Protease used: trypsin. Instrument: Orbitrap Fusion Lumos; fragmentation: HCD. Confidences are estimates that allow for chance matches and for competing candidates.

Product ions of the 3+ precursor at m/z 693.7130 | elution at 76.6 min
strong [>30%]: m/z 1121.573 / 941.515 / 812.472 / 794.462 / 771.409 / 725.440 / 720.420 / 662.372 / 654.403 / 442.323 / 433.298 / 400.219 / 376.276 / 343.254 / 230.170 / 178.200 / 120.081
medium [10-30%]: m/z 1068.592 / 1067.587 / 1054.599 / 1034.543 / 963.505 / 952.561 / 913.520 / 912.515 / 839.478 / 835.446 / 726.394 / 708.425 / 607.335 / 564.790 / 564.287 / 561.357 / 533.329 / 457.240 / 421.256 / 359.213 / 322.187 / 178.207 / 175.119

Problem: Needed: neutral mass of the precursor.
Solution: The m/z less the proton mass (1.00728), all multiplied by 3, is 2078.117 Da.

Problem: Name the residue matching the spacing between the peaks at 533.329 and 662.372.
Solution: Difference 129.043, in line with glutamate (E) (residue mass 129.043).

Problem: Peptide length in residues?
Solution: Residue count: 16.

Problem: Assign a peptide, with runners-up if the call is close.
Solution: [TMT6plex]-FGVEHNVDIIFASFVR, 99%

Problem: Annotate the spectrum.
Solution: imm F = 120.081, y1 = 175.119, whole tag = 230.170, b5++ = 400.219, y3 = 421.256, b6++ = 457.240, b3 = 533.329, b8++ = 564.287, b4 = 662.372, y6 = 726.394, y7 = 839.478, y8 = 952.561, y9 = 1067.587, y9 iso1 = 1068.592
Probable second peptide in the scan: [TMT6plex]-EPVTDIGLLGFFQGK[TMT6plex], charge 3, m/z 693.74; its peaks: y1 = 376.276, y2 = 433.298, y3 = 561.357, y4 = 708.425, b5 = 771.409, y6 = 912.515, b7 = 941.515, b8 = 1054.599